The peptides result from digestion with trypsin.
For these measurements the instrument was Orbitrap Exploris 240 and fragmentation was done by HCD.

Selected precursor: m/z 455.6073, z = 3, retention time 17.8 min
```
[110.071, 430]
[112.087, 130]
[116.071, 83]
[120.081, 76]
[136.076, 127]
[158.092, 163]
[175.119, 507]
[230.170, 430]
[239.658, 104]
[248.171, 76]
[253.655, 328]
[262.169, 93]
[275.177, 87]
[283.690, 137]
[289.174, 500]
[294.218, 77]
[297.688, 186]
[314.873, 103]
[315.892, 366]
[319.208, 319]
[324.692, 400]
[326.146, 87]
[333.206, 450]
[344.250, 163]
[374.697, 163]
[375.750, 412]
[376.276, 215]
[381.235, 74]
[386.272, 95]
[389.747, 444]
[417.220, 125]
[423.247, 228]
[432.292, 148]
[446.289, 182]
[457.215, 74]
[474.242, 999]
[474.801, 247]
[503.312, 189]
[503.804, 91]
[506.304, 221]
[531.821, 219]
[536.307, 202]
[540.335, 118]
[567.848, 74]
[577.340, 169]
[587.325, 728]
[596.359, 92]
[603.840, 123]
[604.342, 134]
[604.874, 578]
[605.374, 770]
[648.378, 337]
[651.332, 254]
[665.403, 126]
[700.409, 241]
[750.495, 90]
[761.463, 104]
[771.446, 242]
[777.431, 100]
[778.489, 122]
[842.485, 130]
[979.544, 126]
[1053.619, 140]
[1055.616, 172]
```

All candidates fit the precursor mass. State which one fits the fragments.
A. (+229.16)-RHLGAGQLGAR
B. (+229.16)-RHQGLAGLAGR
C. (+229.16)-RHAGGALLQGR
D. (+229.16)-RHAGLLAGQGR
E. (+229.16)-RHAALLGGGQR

E = (+229.16)-RHAALLGGGQR.

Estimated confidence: 99%
Peak annotations: 110.071 is imm. H, 112.087 is imm. R-NH3, 158.092 is y1-NH3, 175.119 is y1, 230.170 is whole tag, 253.655 is b2-NH3++, 262.169 is b2++, 289.174 is b3-NH3++, 297.688 is b3++, 324.692 is b4-NH3++, 333.206 is b4++, 381.235 is b5-NH3++, 386.272 is b1, 389.747 is b5++, 417.220 is y4, 446.289 is b6++, 457.215 is y5-NH3, 474.242 is y5, 474.801 is b7++, 503.312 is b8++, 506.304 is b2-NH3, 531.821 is b9++, 577.340 is b3-NH3, 587.325 is y6, 648.378 is b4-NH3, 665.403 is b4, 700.409 is y7, 750.495 is a5, 761.463 is b5-NH3, 771.446 is y8, 778.489 is b5, 842.485 is y9, 979.544 is y10